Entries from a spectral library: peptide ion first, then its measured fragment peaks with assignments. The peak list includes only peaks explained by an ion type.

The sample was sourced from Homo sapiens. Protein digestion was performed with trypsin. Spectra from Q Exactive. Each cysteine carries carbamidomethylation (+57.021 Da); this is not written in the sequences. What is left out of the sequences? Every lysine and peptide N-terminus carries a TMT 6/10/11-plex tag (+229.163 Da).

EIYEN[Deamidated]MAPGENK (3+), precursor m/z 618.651
136.075   0.27 = imm Y
141.102   0.06 = int AP-CO
155.081   0.19 = int PG
169.096   0.04 = int AP
227.065   0.06 = int EN[Deamidated]-H2O
230.170   1.00 = whole tag
245.075   0.04 = int EN[Deamidated]
284.123   0.08 = int PGE
331.217   0.12 = a1
359.212   0.49 = b1
376.275   0.40 = y1
387.221   0.15 = y5++
444.300   0.11 = a2
472.296   0.41 = b2
490.318   0.31 = y2
607.365   0.05 = a3
635.359   0.33 = b3
658.370   0.05 = y4-H2O
659.354   0.04 = y4-NH3
676.380   0.58 = y4
736.404   0.06 = a4
764.400   0.26 = b4
773.433   0.35 = y5
844.470   0.04 = y6
861.414   0.04 = b5-H2O
879.427   0.80 = b5
982.469   0.04 = a6
1010.468   0.17 = b6
Estimated confidence: almost certain